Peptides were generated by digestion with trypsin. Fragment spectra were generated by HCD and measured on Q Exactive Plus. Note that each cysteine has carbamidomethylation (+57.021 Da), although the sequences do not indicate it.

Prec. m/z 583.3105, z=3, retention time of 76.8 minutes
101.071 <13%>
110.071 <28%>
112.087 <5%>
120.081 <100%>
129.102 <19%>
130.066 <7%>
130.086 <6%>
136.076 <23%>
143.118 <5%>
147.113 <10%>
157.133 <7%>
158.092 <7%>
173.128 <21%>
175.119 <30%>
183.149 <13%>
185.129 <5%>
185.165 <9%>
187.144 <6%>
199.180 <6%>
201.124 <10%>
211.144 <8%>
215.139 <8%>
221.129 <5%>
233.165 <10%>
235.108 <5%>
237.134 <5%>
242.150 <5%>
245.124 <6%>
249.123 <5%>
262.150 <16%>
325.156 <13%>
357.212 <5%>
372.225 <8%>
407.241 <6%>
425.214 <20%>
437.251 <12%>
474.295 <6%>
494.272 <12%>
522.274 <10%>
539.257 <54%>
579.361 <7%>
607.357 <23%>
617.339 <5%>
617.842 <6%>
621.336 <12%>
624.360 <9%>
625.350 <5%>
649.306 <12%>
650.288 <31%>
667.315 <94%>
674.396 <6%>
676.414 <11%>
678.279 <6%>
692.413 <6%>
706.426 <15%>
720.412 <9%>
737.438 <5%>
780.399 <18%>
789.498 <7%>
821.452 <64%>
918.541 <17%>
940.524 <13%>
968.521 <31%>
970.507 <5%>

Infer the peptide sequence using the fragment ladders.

The precursor at m/z 583.3105, charge 3+, has a neutral mass of 1746.910 Da.

y series, read from the C-terminus, starting from water plus a proton (19.018):
y1 175.119: +156.101 = R
y2 262.150: +87.031 = S
y3 425.214: +163.064 = Y
y4 539.257: +114.043 = N
y5 667.315: +128.058 = Q
y6 780.399: +113.084 = L/I
MH+ minus the last y ion: 967.52 = a gap (residues unknown)

Here is the b series, read from the N-terminus and starting from a proton (1.007):
b2 201.124: +200.117 = a gap that could be L/I + S, or T + V
b4 437.251: +236.127 = a gap that could be H + V
b5 494.272: +57.021 = G
b6 607.357: +113.085 = L/I
b7 706.426: +99.069 = V
b8 821.452: +115.026 = D
b9 968.521: +147.069 = F

Putting the steps together: [200.117 Da][236.127 Da]GLVDFLQNYSR. This is not a full sequence. Each L may be isoleucine.

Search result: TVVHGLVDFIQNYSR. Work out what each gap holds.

The gap of 200.117 is TV, calculated 200.116.
The gap of 236.127 is VH, calculated 236.127.
The peptide's calculated mass is 1746.905 Da.

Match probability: 99%
Peaks accounted for:
ion	m/z
imm Q	101.071
imm H	110.071
imm R-NH3	112.087
imm F	120.081
imm Y	136.076
y1-NH3	158.092
a2	173.128
y1	175.119
b2	201.124
internal-VH	237.134
internal-IQ	242.150
y2-NH3	245.124
y2	262.150
y5-H2O++	325.156
internal-VHGL	407.241
y3	425.214
b4	437.251
b5	494.272
y4	539.257
a6	579.361
b6	607.357
y5-H2O	649.306
y5-NH3	650.288
y5	667.315
b7	706.426
y6	780.399
b8	821.452
a9	940.524
b9	968.521